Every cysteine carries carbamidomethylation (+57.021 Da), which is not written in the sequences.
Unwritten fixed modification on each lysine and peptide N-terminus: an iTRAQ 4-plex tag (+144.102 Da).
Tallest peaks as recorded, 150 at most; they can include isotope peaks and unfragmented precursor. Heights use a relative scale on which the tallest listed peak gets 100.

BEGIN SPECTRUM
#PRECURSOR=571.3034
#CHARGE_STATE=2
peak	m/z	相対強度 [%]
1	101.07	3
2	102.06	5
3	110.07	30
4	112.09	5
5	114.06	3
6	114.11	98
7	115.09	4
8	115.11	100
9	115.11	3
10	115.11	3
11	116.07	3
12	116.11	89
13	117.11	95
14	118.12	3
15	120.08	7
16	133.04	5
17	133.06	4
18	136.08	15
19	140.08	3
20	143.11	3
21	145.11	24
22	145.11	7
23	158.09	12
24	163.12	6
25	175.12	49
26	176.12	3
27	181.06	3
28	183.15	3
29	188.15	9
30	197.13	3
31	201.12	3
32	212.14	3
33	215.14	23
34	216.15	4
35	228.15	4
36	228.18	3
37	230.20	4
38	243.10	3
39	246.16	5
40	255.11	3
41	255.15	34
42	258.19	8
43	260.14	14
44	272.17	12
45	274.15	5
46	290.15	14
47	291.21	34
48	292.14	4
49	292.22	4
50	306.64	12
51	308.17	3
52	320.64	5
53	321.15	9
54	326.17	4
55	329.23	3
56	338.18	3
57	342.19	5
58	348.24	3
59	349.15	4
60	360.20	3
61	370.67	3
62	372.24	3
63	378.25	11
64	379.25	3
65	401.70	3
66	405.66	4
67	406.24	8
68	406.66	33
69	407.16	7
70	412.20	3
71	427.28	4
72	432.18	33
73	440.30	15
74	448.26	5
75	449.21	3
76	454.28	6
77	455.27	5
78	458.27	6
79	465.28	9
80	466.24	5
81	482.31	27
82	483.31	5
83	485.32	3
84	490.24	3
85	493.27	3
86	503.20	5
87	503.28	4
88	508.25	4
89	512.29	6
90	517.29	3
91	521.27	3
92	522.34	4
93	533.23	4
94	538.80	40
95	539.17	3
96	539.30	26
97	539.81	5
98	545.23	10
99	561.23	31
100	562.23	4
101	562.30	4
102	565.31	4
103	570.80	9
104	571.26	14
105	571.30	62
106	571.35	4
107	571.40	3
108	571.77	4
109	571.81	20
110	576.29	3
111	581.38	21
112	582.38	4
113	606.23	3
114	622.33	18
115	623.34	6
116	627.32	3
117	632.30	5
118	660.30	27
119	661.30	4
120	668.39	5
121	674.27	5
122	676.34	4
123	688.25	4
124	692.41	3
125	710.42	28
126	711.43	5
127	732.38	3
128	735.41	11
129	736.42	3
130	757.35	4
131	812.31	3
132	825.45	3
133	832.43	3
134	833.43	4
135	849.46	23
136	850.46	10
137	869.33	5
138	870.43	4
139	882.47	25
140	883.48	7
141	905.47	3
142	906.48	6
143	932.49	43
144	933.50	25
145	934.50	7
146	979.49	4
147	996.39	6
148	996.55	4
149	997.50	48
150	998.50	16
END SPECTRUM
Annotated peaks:
175.12  y1
272.17  y2
482.31  y4
581.38  y5
710.42  y6
825.45  y7
882.47  y8
260.14  b1
432.18  b3
561.23  b4
660.30  b5
757.35  b6
870.43  b7
158.09  y1-NH3
255.15  y2-NH3
465.28  y4-NH3
692.41  y6-H2O
533.23  a4
632.30  a5
562.30  precursor-H2O²⁺
571.30  precursor²⁺
326.17  EVP internal
102.06  imm. E
112.09  imm. R-NH3
145.11  whole tag
114.11  reporter ion
115.11  reporter ion
115.11  reporter ion
115.11  reporter ion
116.11  reporter ion
117.11  reporter ion
118.12  reporter ion 13C
176.12  y1 13C
483.31  y4 13C
562.23  b4 13C
582.38  y5 13C
661.30  b5 13C
711.43  y6 13C
883.48  y8 13C
Possible identities:
1) DGDEVPLPR - confident, 99%
Elemental formula: C46[13C]3H80N13[15N]O17
Calculated monoisotopic mass: 1140.5897 Da
Taxon: Mus musculus
Observed mass: 1140.592 Da

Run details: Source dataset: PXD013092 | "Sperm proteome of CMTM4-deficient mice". The sample is from Mus musculus. The sample: material: sperm; itraq mix: Cmtm4 knockout and wild type. Proteolysis was carried out with trypsin. The measurements were made on Q Exactive.